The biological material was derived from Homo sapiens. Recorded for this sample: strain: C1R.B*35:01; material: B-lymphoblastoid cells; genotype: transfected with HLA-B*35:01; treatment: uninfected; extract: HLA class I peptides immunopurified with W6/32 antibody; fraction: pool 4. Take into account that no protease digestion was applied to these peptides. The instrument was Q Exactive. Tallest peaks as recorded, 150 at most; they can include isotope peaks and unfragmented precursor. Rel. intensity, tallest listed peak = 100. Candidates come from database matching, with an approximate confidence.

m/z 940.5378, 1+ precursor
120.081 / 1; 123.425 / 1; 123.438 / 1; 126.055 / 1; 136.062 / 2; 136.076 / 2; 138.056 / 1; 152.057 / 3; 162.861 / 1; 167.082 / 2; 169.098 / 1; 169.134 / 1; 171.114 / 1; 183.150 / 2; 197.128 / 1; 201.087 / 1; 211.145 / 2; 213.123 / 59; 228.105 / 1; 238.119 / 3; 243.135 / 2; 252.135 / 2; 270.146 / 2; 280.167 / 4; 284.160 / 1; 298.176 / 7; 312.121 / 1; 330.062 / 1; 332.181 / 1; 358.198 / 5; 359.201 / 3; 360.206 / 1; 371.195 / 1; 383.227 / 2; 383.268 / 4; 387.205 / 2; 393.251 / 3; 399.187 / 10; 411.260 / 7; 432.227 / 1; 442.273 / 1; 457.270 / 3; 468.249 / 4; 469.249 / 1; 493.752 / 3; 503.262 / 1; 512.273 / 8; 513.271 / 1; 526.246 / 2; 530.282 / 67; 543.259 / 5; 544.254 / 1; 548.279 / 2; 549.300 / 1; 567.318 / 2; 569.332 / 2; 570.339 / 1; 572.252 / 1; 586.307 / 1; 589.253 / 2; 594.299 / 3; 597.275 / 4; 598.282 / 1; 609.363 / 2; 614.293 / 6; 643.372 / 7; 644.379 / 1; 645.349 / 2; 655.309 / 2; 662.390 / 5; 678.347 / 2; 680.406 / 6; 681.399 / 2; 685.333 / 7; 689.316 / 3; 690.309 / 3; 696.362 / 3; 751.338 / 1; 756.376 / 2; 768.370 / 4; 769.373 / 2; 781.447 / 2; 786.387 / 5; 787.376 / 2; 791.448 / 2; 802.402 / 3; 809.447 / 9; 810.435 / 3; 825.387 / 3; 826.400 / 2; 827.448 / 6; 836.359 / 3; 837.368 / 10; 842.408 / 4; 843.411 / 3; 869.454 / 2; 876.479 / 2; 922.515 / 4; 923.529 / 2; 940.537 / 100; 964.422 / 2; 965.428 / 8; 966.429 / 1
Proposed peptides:
#1 LPSLPTAEL - 99%
Intensity explained: 52%; Bonds covered: 7 of 8; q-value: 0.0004; Protein's organism: Homo sapiens; Order taken from the database: P5-T6
Labelled peaks: a2 = 183.15, b2 = 211.15, y2-H2O = 243.14, int(PTA-H2O) = 252.14, int(PTA) = 270.15, b3 = 298.18, y3 = 332.18, int(LPTA) = 383.23, a4 = 383.27, b4-H2O = 393.25, int(PTAE) = 399.19, b4 = 411.26, y5-H2O = 512.27, y5-H2O M+1 = 513.27, y5 = 530.28, int(PSLPTA) = 567.32, b6 = 609.36, y6 = 643.37, y6 M+1 = 644.38, b7-H2O = 662.39, b7 = 680.41, a8 = 781.45, b8 = 809.45, y8 = 827.45, parent-H2O = 922.52, parent = 940.54